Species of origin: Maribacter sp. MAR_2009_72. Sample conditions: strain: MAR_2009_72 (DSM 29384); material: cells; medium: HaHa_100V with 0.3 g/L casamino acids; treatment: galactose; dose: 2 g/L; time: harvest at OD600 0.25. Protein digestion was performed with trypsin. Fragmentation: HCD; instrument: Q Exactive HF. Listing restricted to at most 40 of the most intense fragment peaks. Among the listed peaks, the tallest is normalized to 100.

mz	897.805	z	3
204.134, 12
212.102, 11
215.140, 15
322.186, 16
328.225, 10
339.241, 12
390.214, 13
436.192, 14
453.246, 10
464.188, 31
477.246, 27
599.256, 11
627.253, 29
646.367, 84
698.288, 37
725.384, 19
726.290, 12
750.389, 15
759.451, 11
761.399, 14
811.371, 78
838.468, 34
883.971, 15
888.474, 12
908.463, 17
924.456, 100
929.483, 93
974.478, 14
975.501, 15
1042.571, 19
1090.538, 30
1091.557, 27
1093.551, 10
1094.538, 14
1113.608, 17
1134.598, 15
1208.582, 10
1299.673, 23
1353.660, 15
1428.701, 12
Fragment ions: nothing assigned
Top hit: no peptide assigned